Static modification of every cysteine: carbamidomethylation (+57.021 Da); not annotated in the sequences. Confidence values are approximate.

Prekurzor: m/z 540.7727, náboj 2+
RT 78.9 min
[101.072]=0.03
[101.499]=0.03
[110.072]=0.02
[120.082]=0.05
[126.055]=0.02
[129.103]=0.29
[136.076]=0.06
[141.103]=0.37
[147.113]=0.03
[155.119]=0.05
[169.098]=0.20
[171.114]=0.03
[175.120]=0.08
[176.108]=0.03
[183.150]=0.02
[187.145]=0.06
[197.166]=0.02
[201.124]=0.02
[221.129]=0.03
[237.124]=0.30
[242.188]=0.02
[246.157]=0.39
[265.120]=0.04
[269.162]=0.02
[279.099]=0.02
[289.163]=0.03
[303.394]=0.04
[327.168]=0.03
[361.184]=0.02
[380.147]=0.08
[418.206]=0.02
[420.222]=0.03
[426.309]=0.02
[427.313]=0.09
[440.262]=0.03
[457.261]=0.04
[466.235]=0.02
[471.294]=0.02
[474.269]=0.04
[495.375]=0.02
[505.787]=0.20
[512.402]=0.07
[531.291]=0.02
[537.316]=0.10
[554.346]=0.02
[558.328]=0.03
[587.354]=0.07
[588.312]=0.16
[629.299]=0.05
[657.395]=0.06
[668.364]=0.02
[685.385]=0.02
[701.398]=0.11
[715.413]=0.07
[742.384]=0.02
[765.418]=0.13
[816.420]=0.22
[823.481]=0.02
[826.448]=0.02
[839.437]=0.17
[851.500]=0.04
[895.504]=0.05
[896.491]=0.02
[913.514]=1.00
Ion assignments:
imm. Y	136.076
y1	175.120
a2	237.124
b2	265.120
y2	289.163
b3	380.147
y3	418.206
y4	531.291
y5	588.312
y6	701.398
y7	816.420
Peptide matches: {"TYDLGIENR": "99%"}
Modified residues: none; Chemical formula: C46H73N13O17; Precursor mass error: +5.6 ppm; Share of listed intensity explained: 21%; Neutral mass: 1079.531 Da; Termini: one end was not made by the enzyme; Order taken from the database: T1-Y2

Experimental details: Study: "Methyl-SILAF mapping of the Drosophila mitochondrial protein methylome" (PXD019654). This sample is of Drosophila melanogaster origin. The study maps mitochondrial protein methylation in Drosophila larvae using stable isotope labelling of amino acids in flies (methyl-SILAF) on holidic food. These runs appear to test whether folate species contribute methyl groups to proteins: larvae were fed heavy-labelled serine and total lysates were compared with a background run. The digestion used trypsin. Fragment ions were generated by HCD.